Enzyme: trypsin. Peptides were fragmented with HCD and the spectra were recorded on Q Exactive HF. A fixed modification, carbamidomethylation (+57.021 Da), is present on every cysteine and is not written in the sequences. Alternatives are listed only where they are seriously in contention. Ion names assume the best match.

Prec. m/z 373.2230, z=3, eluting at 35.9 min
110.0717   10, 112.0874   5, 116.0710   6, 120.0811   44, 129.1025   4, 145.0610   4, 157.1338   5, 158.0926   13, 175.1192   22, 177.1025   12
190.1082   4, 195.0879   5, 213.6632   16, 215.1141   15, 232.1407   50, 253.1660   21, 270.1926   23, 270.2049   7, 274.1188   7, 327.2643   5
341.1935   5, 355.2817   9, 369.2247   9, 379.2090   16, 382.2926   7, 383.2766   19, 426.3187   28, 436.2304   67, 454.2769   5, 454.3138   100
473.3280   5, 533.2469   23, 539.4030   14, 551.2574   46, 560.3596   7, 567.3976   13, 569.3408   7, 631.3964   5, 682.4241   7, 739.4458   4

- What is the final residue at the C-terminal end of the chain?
  R, that is, arginine.

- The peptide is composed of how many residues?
  The peptide has 10 residues.

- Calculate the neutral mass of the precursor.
  Taking the proton mass 1.00728 off the m/z and then multiplying by 3 gives 1116.647 Da.

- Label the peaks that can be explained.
  - 175.1192: y1
- 232.1407: y2
- 379.2090: y3
- 190.1082: y3(2+)
- 436.2304: y4
- 551.2574: y5
- 270.1926: b2
- 383.2766: b3
- 454.3138: b4
- 567.3976: b5
- 682.4241: b6
- 739.4458: b7
- 158.0926: y1-NH3
- 215.1141: y2-NH3
- 253.1660: b2-NH3
- 355.2817: a3
- 426.3187: a4
- 539.4030: a5
- 112.0874: R-NH3 immonium
- 120.0811: F immonium

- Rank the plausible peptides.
  IRIAIN(deam)GFGR (0.99)

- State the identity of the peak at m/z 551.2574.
  m/z: 551.2574 | Ion: y5 | Description: the last 5 residues (NGFGR), charge 1+

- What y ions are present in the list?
  y1, y2, y3, y4 and y5.

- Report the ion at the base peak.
  The signal at m/z 454.3138 is annotated b4: the first 4 residues (IRIA), charge 1+.

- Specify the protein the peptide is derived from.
  Glyceraldehyde-3-phosphate dehydrogenase 1 (TDH1, P00360, Saccharomyces cerevisiae), residues 2 to 11.